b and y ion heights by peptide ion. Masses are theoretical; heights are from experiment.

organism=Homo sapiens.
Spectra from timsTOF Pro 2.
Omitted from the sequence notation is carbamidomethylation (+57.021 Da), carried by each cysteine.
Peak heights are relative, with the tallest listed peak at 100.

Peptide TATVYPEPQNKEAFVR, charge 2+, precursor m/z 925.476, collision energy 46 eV
[
274.1397,"60.4" b3
373.2082,"57.6" b4
536.2715,"86.8" b5
1088.5847,"59.4" y9
1217.6273,"56.6" y10
1314.6801,"100.0" y11
1477.7434,"17.0" y12
1576.8118,"79.2" y13
1675.8326,"28.3" b15
]

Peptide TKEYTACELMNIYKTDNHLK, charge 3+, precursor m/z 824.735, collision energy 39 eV
[
359.1925,"57.8" b3
492.2106,"76.3" b8 2+
509.7694,"55.6" y8 2+
511.2987,"71.9" y4
522.2559,"51.1" b4
566.3115,"30.4" y9 2+
623.3035,"53.3" b5
626.3256,"45.9" y5
671.2943,"52.6" b11 2+
688.8532,"71.1" y11 2+
727.3734,"100.0" y6
854.3713,"65.9" b7
855.4683,"43.0" y7
925.4504,"79.2" y15 2+
975.9742,"62.2" y16 2+
1018.5316,"40.7" y8
1057.5059,"59.3" y17 2+
1122.0272,"65.2" y18 2+
1163.5458,"45.2" b19 2+
1376.6991,"27.4" y11
]

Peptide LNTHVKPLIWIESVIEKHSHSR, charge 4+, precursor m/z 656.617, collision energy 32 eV
[
312.1541,"59.7" y5 2+
452.2742,"42.8" b8 2+
466.2408,"27.9" b4
486.2419,"12.4" y4
497.2649,"17.4" y8 2+
508.8162,"94.5" b9 2+
546.7991,"36.8" y9 2+
565.3093,"27.9" b5
590.3151,"45.8" y10 2+
601.8558,"49.8" b10 2+
623.3008,"34.8" y5
654.8364,"86.1" y11 2+
658.3979,"24.4" b11 2+
693.4042,"56.2" b6
711.3784,"43.8" y12 2+
751.3958,"31.8" y6
766.4352,"48.3" b13 2+
804.4181,"100.0" y13 2+
880.4384,"25.9" y7
903.5411,"36.8" b8
993.5225,"29.9" y8
1016.6251,"29.9" b9
1092.5908,"11.4" y9
1202.7045,"20.9" b10
]

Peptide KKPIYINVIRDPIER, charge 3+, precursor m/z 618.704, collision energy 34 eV
[
257.1972,"1.7" b2
467.3340,"9.9" b4
514.2984,"13.5" y4
612.8566,"15.0" y10 2+
670.9061,"18.5" b11 2+
694.3882,"36.3" y11 2+
750.9303,"21.0" y12 2+
799.4567,"100.0" y13 2+
863.5042,"20.6" y14 2+
]

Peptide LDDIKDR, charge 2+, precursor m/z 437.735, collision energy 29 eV
[
344.1452,"45.2" b3
418.2408,"80.9" y3
531.3250,"58.6" y4
646.3519,"65.0" y5
700.3512,"33.1" b6
761.3788,"100.0" y6
]

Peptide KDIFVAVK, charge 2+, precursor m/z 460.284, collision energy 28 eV
[
357.2133,"100.0" b3
416.2867,"48.0" y4
563.3552,"16.0" y5
674.3872,"84.0" b6
676.4392,"88.0" y6
773.4556,"57.3" b7
791.4662,"97.3" y7
]

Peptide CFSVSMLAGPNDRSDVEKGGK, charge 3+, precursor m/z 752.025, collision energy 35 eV
[
308.1064,"76.4" b2
395.1384,"15.7" b3
494.2068,"62.2" b4
581.2388,"50.7" b5
617.3617,"6.4" y6
651.3259,"20.0" y12 2+
679.8366,"45.0" y13 2+
712.2793,"42.8" b6
715.3552,"100.0" y14 2+
771.8972,"62.8" y15 2+
837.4174,"60.7" y16 2+
880.9334,"64.3" y17 2+
896.4005,"32.2" b8
930.4677,"54.3" y18 2+
953.4219,"32.9" b9
973.9836,"60.0" y19 2+
975.5218,"31.4" y9
1301.6444,"33.6" y12
1358.6659,"51.4" y13
]

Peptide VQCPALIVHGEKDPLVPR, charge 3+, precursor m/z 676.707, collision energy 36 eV
[
228.1343,"62.1" b2
272.1717,"31.1" y2
371.2401,"76.4" y3
388.1649,"88.2" b3
574.3146,"65.2" y10 2+
581.3770,"71.4" y5
623.8488,"78.9" y11 2+
669.3389,"42.2" b6
680.3908,"42.2" y12 2+
696.4039,"40.4" y6
736.9328,"36.0" y13 2+
772.4514,"55.9" y14 2+
820.9778,"100.0" y15 2+
824.4988,"35.4" y7
881.4913,"49.1" b8
900.9931,"71.4" y16 2+
953.5414,"6.2" y8
965.0224,"49.1" y17 2+
1010.5629,"26.7" y9
1147.6218,"53.4" y10
1246.6903,"17.4" y11
1359.7743,"46.0" y12
]

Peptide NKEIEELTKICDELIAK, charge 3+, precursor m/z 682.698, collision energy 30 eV
[
243.1452,"43.0" b2
372.1878,"52.9" b3
543.2955,"50.6" b9 2+
545.3022,"41.3" y9 2+
599.8375,"75.0" b10 2+
652.3682,"47.1" y11 2+
688.3876,"37.8" y6
716.8895,"50.6" y12 2+
743.3570,"38.4" b6
781.4107,"7.6" y13 2+
801.8876,"39.5" b13 2+
837.9528,"100.0" y14 2+
848.4182,"26.2" y7
856.4411,"33.1" b7
858.4296,"54.1" b14 2+
902.4741,"45.9" y15 2+
914.9717,"40.7" b15 2+
957.4888,"36.0" b8
961.5023,"36.0" y8
1190.6449,"39.0" y10
]